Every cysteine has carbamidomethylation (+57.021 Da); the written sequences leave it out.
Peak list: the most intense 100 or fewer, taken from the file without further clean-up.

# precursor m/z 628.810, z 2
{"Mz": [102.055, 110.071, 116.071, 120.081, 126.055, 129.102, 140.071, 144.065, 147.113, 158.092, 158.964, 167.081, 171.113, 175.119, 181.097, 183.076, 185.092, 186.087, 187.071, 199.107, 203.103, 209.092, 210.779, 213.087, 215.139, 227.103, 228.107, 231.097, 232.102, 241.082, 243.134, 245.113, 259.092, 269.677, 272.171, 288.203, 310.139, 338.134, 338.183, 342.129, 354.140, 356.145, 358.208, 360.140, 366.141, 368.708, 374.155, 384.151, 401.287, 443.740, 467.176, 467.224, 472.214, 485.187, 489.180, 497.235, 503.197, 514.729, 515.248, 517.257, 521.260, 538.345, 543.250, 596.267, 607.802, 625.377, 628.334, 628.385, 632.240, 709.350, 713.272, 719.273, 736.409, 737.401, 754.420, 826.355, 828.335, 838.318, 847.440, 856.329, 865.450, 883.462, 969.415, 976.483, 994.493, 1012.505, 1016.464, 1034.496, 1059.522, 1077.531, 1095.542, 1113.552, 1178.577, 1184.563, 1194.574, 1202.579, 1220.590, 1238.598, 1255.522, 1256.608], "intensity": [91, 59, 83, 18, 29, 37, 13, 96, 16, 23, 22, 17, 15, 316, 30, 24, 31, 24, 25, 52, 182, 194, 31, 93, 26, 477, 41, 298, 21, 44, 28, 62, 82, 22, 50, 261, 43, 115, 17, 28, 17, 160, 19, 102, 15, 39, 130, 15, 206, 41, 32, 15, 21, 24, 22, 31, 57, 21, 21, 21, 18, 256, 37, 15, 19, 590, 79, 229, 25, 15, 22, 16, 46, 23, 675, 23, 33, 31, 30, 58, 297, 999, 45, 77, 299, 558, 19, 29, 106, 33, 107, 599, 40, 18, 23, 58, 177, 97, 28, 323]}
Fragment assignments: immonium E = 102.06, immonium H = 110.07, a1 = 116.07, b1 = 144.07, y1-NH3 = 158.09, y1 = 175.12, int. TE-CO = 203.10, int. TE-H2O = 213.09, b2-H2O = 227.10, b2-H2O isotope = 228.11, int. TE = 231.10, int. TE isotope = 232.10, int. EE-H2O = 241.08, b2 = 245.11, int. EE = 259.09, y2 = 288.20, int. SHI = 338.18, int. TEE-H2O = 342.13, int. ESH = 354.14, b3-H2O = 356.15, int. TEE = 360.14, y6-H2O++ = 368.71, b3 = 374.16, y3 = 401.29, int. ESHI = 467.22, b4-H2O = 485.19, int. TEEE = 489.18, b4 = 503.20, y4 = 538.35, y5 = 625.38, b5 = 632.24, b6 = 719.27, y6-H2O = 736.41, y6-NH3 = 737.40, y6 = 754.42, a7 = 828.34, b7-H2O = 838.32, b7 = 856.33, y7-H2O = 865.45, y7 = 883.46, b8 = 969.42, y8-H2O = 994.49, y8 = 1012.51, y9-H2O = 1095.54, y9 = 1113.55, parent = 1256.61
Sequence: [+42.0106]-TTEEESHIIR 0.99
Mods: acetylation on the N-terminus
Calculated mass: 1255.6044 Da
Cleavages seen: 9 of 9
Measured neutral mass: 1255.605 Da

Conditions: This sample is of Candidatus Nitrosocaldus cavascurensis origin. The peptides come from proteins digested with trypsin. Mass spectrometer: Q Exactive HF. Charge deconvolution was applied to those fragments whose charge was readable.